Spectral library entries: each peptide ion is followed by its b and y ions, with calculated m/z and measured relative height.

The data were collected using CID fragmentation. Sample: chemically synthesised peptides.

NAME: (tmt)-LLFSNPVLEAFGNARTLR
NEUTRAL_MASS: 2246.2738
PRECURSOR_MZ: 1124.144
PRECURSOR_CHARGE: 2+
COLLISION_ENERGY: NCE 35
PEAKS
- [456.338] 13.33 b2
- [603.407] 13.33 b3
- [690.439] 6.67 b4
- [779.428] 26.66 y14++
- [804.482] 13.33 b5
- [822.944] 13.33 y15++
- [896.479] 20.00 y16++
- [980.546] 100.00 b16++
- [1000.603] 6.67 b7
- [1005.559] 6.67 y9
- [1037.088] 13.33 b17++
- [1113.687] 53.32 b8
- [1242.729] 13.33 b9
- [1313.767] 13.33 b10
- [1557.850] 20.00 y14
- [1644.882] 13.33 y15

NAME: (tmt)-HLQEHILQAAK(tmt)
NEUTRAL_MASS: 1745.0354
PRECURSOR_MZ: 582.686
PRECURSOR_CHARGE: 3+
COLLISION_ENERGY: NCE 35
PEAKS
- [367.229] 1.00 b1
- [376.276] 18.01 y1
- [380.250] 2.00 y5++
- [436.792] 1.00 y6++
- [437.740] 100.00 b5++
- [447.313] 36.01 y2
- [480.313] 24.00 b2
- [494.282] 93.99 b6++
- [505.321] 6.00 y7++
- [518.350] 39.99 y3
- [550.824] 75.00 b7++
- [569.843] 3.00 y8++
- [608.372] 5.00 b3
- [614.854] 68.99 b8++
- [646.409] 40.99 y4
- [650.372] 56.01 b9++
- [685.891] 17.00 b10++
- [690.414] 2.00 y10++
- [737.414] 9.00 b4
- [759.493] 42.99 y5
- [872.577] 5.00 y6
- [874.473] 10.00 b5
- [987.557] 4.00 b6
- [1009.636] 2.00 y7

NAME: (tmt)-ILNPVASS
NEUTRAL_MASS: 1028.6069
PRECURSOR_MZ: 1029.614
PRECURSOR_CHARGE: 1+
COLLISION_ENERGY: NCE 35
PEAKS
- [343.254] 15.00 b1
- [456.338] 29.00 b2
- [460.240] 5.00 y5
- [570.381] 100.00 b3
- [574.283] 1.00 y6
- [667.434] 18.99 b4
- [687.367] 1.00 y7
- [766.502] 66.99 b5
- [837.540] 85.99 b6
- [924.572] 62.99 b7

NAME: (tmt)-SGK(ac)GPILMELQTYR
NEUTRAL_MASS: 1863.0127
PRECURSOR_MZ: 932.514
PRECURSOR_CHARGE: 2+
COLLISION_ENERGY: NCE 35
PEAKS
- [317.202] 10.00 b1
- [338.182] 4.00 y2
- [374.224] 12.00 b2
- [439.230] 9.00 y3
- [462.789] 8.00 b7++
- [527.273] 2.00 y8++
- [528.310] 5.00 b8++
- [544.329] 62.99 b3
- [567.289] 13.00 y4
- [583.816] 3.00 y9++
- [592.831] 3.00 b9++
- [601.351] 54.98 b4
- [632.342] 3.00 y10++
- [649.373] 2.00 b10++
- [660.853] 3.00 y11++
- [680.373] 75.98 y5
- [698.403] 10.00 b5
- [713.402] 2.00 b11++
- [745.905] 5.00 y12++
- [763.926] 5.00 b12++
- [774.416] 6.00 y13++
- [809.415] 25.00 y6
- [811.488] 85.01 b6
- [845.458] 5.00 b13++
- [924.572] 22.00 b7
- [940.456] 26.00 y7
- [1053.540] 49.00 y8
- [1055.612] 40.99 b8
- [1166.624] 10.00 y9
- [1184.655] 73.00 b9
- [1263.677] 58.98 y10
- [1297.739] 30.00 b10
- [1320.698] 100.00 y11
- [1425.797] 18.01 b11
- [1490.804] 13.00 y12
- [1526.845] 7.00 b12
- [1547.825] 27.00 y13
- [1689.908] 14.00 b13

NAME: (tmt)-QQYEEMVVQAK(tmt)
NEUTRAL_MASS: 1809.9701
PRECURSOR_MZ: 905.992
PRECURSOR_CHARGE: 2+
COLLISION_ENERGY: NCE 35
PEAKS
- [358.229] 35.01 b1
- [376.276] 49.00 y1
- [447.313] 54.98 y2
- [486.287] 40.99 b2
- [517.299] 1.00 y7++
- [575.371] 77.98 y3
- [649.351] 35.01 b3
- [674.440] 93.99 y4
- [773.508] 39.99 y5
- [778.393] 79.00 b4
- [907.436] 7.00 b5
- [1033.591] 56.01 y7
- [1038.476] 62.99 b6
- [1137.545] 100.00 b7
- [1162.634] 37.01 y8
- [1236.613] 79.98 b8
- [1325.697] 45.00 y9
- [1364.672] 56.98 b9
- [1435.709] 49.00 b10
- [1453.756] 39.99 y10